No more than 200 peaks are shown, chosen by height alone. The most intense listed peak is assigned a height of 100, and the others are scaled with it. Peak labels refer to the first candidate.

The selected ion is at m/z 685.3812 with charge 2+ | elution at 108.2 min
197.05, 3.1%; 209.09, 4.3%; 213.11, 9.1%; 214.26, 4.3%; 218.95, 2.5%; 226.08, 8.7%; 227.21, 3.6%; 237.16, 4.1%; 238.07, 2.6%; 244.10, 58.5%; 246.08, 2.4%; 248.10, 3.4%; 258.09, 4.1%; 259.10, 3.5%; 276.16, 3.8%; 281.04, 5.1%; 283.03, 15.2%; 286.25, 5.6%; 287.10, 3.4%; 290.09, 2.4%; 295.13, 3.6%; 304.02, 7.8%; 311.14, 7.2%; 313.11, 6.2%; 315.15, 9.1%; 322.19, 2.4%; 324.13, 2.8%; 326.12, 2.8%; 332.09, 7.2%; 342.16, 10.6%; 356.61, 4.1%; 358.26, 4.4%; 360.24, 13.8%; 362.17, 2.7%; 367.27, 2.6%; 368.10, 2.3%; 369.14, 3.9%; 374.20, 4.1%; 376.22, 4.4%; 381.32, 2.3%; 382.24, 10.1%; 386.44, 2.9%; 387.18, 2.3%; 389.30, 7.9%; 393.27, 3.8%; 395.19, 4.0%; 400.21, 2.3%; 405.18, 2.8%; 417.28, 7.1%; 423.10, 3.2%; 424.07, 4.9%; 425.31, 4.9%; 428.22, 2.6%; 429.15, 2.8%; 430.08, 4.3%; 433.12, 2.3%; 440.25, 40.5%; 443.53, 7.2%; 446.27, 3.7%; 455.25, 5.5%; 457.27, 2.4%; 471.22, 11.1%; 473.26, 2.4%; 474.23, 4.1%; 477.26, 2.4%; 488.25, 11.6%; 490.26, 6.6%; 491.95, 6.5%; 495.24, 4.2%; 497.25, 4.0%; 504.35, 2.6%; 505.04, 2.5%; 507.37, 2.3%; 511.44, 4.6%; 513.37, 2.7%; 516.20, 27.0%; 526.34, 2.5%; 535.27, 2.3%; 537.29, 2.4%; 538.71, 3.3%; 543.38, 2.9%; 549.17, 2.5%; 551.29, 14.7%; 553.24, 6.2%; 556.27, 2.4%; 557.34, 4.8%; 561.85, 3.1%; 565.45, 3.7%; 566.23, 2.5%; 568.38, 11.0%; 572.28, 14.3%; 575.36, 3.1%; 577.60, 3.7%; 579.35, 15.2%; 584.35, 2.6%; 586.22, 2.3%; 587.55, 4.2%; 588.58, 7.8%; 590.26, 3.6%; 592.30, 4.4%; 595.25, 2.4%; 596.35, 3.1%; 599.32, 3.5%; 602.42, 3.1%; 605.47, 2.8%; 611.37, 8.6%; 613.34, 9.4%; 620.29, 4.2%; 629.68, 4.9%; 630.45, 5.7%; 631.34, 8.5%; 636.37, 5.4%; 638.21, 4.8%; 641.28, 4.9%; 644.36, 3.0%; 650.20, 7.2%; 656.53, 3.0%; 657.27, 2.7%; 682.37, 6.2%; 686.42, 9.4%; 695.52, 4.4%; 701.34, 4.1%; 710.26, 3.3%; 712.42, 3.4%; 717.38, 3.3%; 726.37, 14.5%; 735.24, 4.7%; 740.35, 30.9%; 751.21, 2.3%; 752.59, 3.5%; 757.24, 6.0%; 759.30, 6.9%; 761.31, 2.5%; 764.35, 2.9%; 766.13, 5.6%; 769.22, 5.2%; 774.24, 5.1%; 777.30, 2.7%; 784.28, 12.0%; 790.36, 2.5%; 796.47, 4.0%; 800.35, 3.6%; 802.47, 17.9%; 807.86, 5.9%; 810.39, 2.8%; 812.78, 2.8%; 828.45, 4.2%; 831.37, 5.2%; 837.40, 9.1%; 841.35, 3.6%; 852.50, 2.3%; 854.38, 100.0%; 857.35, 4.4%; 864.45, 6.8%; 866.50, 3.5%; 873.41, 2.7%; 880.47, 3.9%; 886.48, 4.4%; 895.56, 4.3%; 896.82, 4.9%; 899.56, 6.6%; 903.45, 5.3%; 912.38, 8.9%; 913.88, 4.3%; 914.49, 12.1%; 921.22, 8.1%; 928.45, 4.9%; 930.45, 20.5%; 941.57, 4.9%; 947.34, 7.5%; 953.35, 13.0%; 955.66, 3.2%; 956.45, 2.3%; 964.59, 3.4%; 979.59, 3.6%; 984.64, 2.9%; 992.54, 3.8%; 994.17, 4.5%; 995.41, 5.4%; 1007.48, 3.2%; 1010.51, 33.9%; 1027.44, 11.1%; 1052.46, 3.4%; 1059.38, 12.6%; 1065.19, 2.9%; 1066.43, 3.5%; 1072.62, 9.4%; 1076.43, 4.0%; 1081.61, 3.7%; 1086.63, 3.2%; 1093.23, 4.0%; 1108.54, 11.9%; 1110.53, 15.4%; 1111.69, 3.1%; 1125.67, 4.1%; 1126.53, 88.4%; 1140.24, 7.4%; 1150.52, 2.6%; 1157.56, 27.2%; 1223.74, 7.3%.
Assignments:
244.10 y2 +PK
440.25 y4 +PV
568.38 y5 +Q
740.35 y7 +GD
854.38 y8 +N
953.35 y9 +V
1010.51 y10 +G
1157.56 y11 +F
579.35 y11^2+
213.11 b2 +LV
360.24 b3 +F
417.28 b4 +G
516.20 b5 +V
802.47 b8 +NGD
930.45 b9 +Q
1027.44 b10 +P
1126.53 b11 +V
226.08 y2-H2O
551.29 y5-NH3
837.40 y8-NH3
342.16 b3-H2O
613.34 b6-NH3
784.28 b8-H2O
912.38 b9-H2O
1108.54 b11-H2O
488.25 a5
Top candidate: LVFGVNGDQPVPK (99%)
PTMs: none | Elemental formula: C63H100N16O18 | Calculated monoisotopic mass: 1368.7402 Da | Matched intensity: 44% | Bonds covered: 9 of 12 | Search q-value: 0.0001 | From protein: GMP-PDE, delta subunit family protein (CGC20_32375, A0A3Q8IHR5) | Residues: 102-114 | Species: Leishmania donovani | Observed mass: 1368.748 Da

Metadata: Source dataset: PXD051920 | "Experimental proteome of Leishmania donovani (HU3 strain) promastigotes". The sample material stems from Leishmania donovani. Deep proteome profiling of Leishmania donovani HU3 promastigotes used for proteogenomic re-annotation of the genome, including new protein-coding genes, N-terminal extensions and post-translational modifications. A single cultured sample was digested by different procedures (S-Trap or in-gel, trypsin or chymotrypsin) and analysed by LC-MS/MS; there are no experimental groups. The sample: strain: HU3; material: promastigote cells; time: mid-logarithmic growth phase; medium: RPMI with 10% fetal bovine serum and hemin. The digest was prepared with trypsin. The mass spectrometer used for acquisition was LTQ Orbitrap Velos. Expect fragment mass errors of up to 0.5 m/z.